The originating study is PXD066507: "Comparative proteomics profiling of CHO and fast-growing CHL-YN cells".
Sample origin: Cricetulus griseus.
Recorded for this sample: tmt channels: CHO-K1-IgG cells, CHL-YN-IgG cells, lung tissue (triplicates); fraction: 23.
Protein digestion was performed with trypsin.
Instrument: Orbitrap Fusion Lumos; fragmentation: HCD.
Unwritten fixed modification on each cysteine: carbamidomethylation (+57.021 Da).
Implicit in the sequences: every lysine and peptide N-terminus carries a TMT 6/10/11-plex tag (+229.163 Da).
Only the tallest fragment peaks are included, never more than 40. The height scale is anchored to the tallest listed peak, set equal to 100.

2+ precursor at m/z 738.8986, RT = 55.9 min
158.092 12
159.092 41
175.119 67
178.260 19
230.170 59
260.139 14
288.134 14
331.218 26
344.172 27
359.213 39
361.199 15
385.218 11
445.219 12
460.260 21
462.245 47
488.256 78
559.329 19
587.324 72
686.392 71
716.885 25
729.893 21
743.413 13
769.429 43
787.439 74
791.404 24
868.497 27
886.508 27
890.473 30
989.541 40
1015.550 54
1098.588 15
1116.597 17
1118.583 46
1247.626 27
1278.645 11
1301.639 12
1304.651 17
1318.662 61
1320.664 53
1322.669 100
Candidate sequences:
#1 EEVVTVETWR (99%)
PTMs: only the fixed ones
Chemical formula: C63[13C]4H106N15[15N]O21
Calculated monoisotopic mass: 1475.7823 Da
Matched intensity: 75%
Bonds covered: 9 of 9
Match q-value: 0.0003
Observed mass: 1475.783 Da
Assignments:
- 158.092: y1-NH3+
- 159.092: W immonium
- 175.119: y1+
- 230.170: intact tag
- 260.139: internal TW-CO
- 288.134: internal TW
- 331.218: a1+
- 344.172: y2-NH3+
- 359.213: b1+
- 361.199: y2+
- 445.219: y3-NH3+
- 460.260: a2+
- 462.245: y3+
- 488.256: b2+
- 559.329: a3+
- 587.324: b3+
- 686.392: b4+
- 729.893: precursor-H2O++
- 769.429: b5-H2O+
- 787.439: b5+
- 791.404: y6+
- 868.497: b6-H2O+
- 886.508: b6+
- 890.473: y7+
- 989.541: y8+
- 1015.550: b7+
- 1098.588: b8-H2O+
- 1116.597: b8+
- 1118.583: y9+